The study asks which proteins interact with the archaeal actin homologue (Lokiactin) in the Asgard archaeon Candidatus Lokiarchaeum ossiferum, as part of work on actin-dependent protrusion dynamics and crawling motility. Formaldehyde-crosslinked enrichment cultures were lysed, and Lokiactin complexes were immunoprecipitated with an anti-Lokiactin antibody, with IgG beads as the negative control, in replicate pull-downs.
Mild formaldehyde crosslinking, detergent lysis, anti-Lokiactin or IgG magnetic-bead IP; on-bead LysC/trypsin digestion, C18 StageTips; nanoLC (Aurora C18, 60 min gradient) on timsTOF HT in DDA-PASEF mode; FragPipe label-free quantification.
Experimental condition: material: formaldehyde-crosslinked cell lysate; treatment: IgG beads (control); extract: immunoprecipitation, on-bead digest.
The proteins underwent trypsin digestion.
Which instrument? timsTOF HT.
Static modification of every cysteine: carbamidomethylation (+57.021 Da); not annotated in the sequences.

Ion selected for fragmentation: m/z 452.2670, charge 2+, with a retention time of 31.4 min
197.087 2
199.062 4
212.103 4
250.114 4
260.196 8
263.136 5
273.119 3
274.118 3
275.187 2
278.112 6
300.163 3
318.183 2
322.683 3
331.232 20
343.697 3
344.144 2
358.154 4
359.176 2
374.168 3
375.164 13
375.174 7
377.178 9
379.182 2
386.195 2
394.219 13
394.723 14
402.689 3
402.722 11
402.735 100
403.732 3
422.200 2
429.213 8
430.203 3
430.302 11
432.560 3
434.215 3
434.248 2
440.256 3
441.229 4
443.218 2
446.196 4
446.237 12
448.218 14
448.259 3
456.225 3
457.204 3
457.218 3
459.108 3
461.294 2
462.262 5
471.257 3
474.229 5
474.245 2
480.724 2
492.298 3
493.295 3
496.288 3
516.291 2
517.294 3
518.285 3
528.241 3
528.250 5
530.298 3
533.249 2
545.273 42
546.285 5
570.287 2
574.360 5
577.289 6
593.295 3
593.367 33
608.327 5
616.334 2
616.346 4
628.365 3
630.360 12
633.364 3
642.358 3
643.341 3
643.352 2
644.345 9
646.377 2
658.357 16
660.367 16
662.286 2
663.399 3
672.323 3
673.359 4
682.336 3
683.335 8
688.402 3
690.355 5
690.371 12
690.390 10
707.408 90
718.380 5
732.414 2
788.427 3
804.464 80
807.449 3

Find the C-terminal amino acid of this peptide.
The residue is lysine (K).

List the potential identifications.
- VPNYVAIK (very strong)

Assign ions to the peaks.
  212.103 internal PN
  260.196 y_2
  278.112 internal NY
  331.232 y_3
  375.164 internal PNY
  394.219 y_7-NH3++
  402.735 y_7++
  430.302 y_4
  446.237 a_4
  448.218 internal NYVA
  456.225 b_4-H2O
  457.204 b_4-NH3
  474.229 b_4
  545.273 internal PNYVA
  593.367 y_5
  616.346 a_6
  644.345 b_6
  658.357 internal PNYVAI
  690.390 y_6-NH3
  707.408 y_6
  804.464 y_7

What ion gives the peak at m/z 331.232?
The peak at m/z 331.232 is y_3: the last 3 residues (AIK), charge 1+.